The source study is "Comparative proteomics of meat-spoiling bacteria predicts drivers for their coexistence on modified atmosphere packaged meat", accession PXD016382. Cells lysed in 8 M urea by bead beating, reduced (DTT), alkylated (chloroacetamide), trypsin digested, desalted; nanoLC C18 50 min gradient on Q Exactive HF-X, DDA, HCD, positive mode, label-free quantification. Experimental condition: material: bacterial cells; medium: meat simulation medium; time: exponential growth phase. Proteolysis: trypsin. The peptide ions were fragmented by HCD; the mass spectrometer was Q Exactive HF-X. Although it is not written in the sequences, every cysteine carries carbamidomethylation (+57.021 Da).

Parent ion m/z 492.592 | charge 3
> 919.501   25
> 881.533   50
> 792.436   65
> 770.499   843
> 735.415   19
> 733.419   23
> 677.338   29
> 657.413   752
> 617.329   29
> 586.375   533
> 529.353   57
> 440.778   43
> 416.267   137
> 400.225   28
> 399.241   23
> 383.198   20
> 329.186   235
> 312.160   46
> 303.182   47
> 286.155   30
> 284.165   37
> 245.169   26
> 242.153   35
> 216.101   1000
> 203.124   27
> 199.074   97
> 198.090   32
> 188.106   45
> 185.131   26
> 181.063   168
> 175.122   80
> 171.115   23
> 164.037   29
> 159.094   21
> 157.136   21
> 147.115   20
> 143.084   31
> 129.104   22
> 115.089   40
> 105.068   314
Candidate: AAEGEVWTDLKEK 90%
Modified residues: none; Elemental formula: C65H102N16O23; Theoretical neutral mass: 1474.7304 Da; Matched intensity: 3%; Protein match: 30S ribosomal protein S1 (rpfA, A0A1D2LUN4); Residues: 86-98; Observed mass: 1474.754 Da; Residues the ladder does not order: E3-V6, T8-E12
Peak assignments:
mz,ion
115.089,a2
143.084,b2
147.115,y1
159.094,immonium W
733.419,y6
919.501,y7